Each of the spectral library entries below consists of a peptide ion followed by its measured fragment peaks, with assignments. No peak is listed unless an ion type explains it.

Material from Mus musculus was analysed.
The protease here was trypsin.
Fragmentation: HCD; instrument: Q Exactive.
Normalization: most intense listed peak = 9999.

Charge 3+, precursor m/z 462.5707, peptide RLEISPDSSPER
102.0550|1548 [immonium E]
112.0869|2175 [immonium R-NH3]
158.0917|2093 [y1-NH3]
175.1180|9411 [y1]
201.1104|1500 [y3++]
244.6259|989 [y4++]
300.1182|1432 [internal SPD]
371.2390|993 [a3]
382.2052|1093 [b3-NH3]
384.1855|2919 [y3-NH3]
394.1816|3328 [y7++]
399.2333|9769 [b3]
401.2127|7450 [y3]
484.3231|2909 [a4]
488.2438|2524 [y4]
495.2901|2442 [b4-NH3]
512.3177|7671 [b4]
571.3541|4745 [a5]
575.2764|9999 [y5]
581.3363|5990 [b5-H2O]
599.3494|9769 [b5]
672.2947|1567 [y6-H2O]
690.3026|6475 [y6]
787.3564|3953 [y7]
Confidence: confident, 99%

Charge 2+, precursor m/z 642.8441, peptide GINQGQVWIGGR
143.1174|7981 [a2]
171.1120|2147 [b2]
175.1186|3552 [y1]
289.1609|8357 [y3]
402.2432|4162 [y4]
453.2071|1784 [b5-NH3]
588.3237|8014 [y5]
687.3901|3868 [y6]
815.4545|2958 [y7]
872.4706|9999 [y8]
1000.5314|2610 [y9]
Confidence: confident, 99%

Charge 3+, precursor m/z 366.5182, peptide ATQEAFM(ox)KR
84.0447|8227 [immonium E-H2O]
84.0811|6860 [immonium K-NH3]
101.0712|3398 [immonium Q]
102.0552|1866 [immonium E]
112.0870|2269 [immonium R-NH3]
120.0807|9159 [immonium F]
145.0969|9999 [a2]
155.0812|2206 [b2-H2O]
158.0925|1139 [y1-NH3]
173.0919|4834 [b2]
175.1187|8852 [y1]
267.1637|1075 [y4-CH4SO++]
284.1249|499 [b3-NH3]
286.1873|645 [y2-NH3]
299.1623|1339 [y4++]
302.6819|1345 [y5-CH4SO++]
303.2135|3044 [y2]
334.6802|1882 [y5++]
386.2506|5078 [y3-CH4SO]
390.1956|2119 [y6-H2O++]
450.2493|2815 [y3]
454.2260|3462 [y7-H2O++]
454.7195|3796 [y7-NH3++]
463.2341|586 [y7++]
533.3195|3740 [y4-CH4SO]
597.3173|2491 [y4]
604.3568|5683 [y5-CH4SO]
668.3544|3584 [y5]
733.3986|4008 [y6-CH4SO]
797.3964|2822 [y6]
Confidence: confident, 99%

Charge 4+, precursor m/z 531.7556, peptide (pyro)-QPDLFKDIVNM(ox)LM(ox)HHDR
158.0921|1409 [y1-NH3]
175.1183|6370 [y1]
181.0967|2880 [a2]
209.0917|4807 [b2]
324.1177|6140 [b3]
409.2072|5503 [a4]
427.2042|6108 [y3]
437.2029|2907 [b4]
486.2096|2003 [y7++]
511.2349|8018 [y8-CH4SO++]
543.2325|4210 [y8++]
560.7669|2992 [y9-CH4SO++]
564.2614|5567 [y4]
584.2710|2275 [b5]
592.7665|2651 [y9++]
647.2972|2869 [y5-CH4SO]
711.2990|2046 [y5]
760.3821|2169 [y6-CH4SO]
809.3767|1649 [b7-H2O]
827.3893|9999 [b7]
940.4751|4609 [b8]
Confidence: confident, 99%

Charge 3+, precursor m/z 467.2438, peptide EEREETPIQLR
102.0551|2894 [a1]
112.0871|1381 [immonium R-NH3]
158.0923|1253 [y1-NH3]
175.1185|5023 [y1]
288.2021|2385 [y2]
313.7024|4255 [y5++]
339.2038|1122 [internal PIQ]
399.2344|1174 [y3-NH3]
415.1912|1104 [b3]
416.2598|8008 [y3]
526.2266|2428 [b4-H2O]
529.3450|5002 [y4]
626.3971|9999 [y5]
645.2850|1697 [a5]
655.2677|2525 [b5-H2O]
673.2784|3035 [b5]
756.3101|1646 [b6-H2O]
774.3224|1256 [b6]
Confidence: confident, 99%

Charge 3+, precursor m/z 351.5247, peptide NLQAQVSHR
84.0448|1219 [immonium Q-NH3]
86.0968|9999 [immonium L/I]
87.0556|550 [a1]
101.0711|756 [immonium Q]
110.0714|714 [immonium H]
112.0869|310 [immonium R-NH3]
158.0923|330 [y1-NH3]
175.1187|2077 [y1]
200.1391|1110 [a2]
211.1069|168 [b2-NH3]
312.1766|400 [y2]
399.2097|1236 [y3]
404.2138|198 [y7-H2O++]
404.7069|200 [y7-NH3++]
498.2774|788 [y4]
609.3081|176 [y5-NH3]
626.3372|415 [y5]
697.3743|280 [y6]
Confidence: confident, 99%